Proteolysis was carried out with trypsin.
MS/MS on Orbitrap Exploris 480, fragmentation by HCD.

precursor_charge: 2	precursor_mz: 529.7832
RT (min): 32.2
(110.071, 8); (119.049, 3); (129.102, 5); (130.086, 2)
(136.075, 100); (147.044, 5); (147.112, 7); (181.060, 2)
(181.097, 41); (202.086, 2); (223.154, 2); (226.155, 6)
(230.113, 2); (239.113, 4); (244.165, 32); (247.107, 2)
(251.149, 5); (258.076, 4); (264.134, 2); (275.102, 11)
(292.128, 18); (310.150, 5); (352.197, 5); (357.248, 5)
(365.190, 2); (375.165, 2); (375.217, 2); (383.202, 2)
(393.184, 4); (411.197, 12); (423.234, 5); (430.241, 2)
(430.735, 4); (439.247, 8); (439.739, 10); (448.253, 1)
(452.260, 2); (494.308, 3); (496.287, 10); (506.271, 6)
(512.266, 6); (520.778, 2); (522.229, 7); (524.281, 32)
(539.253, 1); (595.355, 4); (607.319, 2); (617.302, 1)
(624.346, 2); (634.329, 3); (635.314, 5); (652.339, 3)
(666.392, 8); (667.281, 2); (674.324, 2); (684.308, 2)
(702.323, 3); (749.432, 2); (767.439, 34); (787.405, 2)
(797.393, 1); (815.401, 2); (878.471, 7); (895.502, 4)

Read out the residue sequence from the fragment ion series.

At charge 2+, a precursor m/z of 529.7832 gives a neutral mass of 1057.552 Da.

The y-ion series, read from the C-terminus, with a start of 19.018 (water plus a proton):
y1 147.112: +128.094 = K
y2 244.165: +97.053 = P
y3 357.248: +113.083 = L/I
y4 494.308: +137.060 = H
y5 595.355: +101.047 = T
y6 666.392: +71.037 = A
y7 767.439: +101.047 = T
y8 895.502: +128.063 = Q
Delta mass, final y ion to intact peptide (MH+): 163.06 = Y

The b ions, taken from the N-terminus, build up from a proton (1.007):
b2 292.128: +291.121 = tentatively Q + Y, order unknown
b? 702.323: +410.195 = residues not identified by this step
b? 815.401: +113.078 = L/I
Remainder from the last b ion to MH+ minus water: 225.15 = tentatively K + P, order unknown

For the matched peptide, YQTATHLPK, the calculated mass is 1057.556 Da. Note that the steps do not separate L from I.

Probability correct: 99%
Fragment ions: 147.112 y1, 244.165 y2, 357.248 y3, 494.308 y4, 595.355 y5, 666.392 y6, 767.439 y7, 895.502 y8, 448.253 y8++, 292.128 b2, 702.323 b6, 815.401 b7, 129.102 y1-H2O, 130.086 y1-NH3, 226.155 y2-H2O, 749.432 y7-H2O, 375.217 y7-H2O++, 878.471 y8-NH3, 439.247 y8-H2O++, 439.739 y8-NH3++, 275.102 b2-NH3, 375.165 b3-H2O, 684.308 b6-H2O, 797.393 b7-H2O, 264.134 a2, 674.324 a6, 787.405 a7, 520.778 p-H2O++, 223.154 int(HL-CO), 230.113 int(QT), 239.113 int(TH), 251.149 int(HL), 310.150 int(ATH), 352.197 int(THL), 411.197 int(TATH), 423.234 int(ATHL), 110.071 H immonium, 136.075 Y immonium